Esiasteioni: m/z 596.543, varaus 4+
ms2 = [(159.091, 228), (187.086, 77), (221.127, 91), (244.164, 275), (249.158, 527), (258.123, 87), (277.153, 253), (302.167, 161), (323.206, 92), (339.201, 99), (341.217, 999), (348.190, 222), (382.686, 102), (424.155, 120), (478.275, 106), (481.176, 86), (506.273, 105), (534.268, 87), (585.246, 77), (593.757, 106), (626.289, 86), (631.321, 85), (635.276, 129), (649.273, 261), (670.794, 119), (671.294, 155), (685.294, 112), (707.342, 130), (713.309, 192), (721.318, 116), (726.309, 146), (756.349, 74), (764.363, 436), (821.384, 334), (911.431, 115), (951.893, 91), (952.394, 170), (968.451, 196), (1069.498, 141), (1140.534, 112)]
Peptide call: YIAWPLQGWQATFGGGDH[+57.0215]PPK [long shot, 35%] / YIAWPLQGWQATFGGGD[+57.0215]HPPK [long shot, 35%]
The doubt is over which residue is modified.
Measured neutral mass: 2382.143 Da
Annotation under the best match: Imm-W at 159.091; y2 at 244.164; a2 at 249.158; int. AW at 258.123; b2 at 277.153; y3-18 at 323.206; int. PLQ at 339.201; y3 at 341.217; b3 at 348.190; y7(2+) at 382.686; int. GGDH[+57.0215] at 424.155; a4 at 506.273; b4 at 534.268; y12-17(2+) at 626.289; b5 at 631.321; y6 at 707.342; y14(2+) at 756.349; y7 at 764.363; y8 at 821.384; y9 at 968.451; y10 at 1069.498; y11 at 1140.534

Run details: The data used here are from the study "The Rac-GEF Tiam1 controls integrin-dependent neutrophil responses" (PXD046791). The material is from Mus musculus. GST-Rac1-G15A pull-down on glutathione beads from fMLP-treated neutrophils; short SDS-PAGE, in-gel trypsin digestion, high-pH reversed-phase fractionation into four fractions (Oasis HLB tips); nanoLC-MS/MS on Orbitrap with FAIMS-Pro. Proteins were proteolysed with trypsin. The spectra come from Orbitrap Fusion Lumos, and fragmentation was by HCD.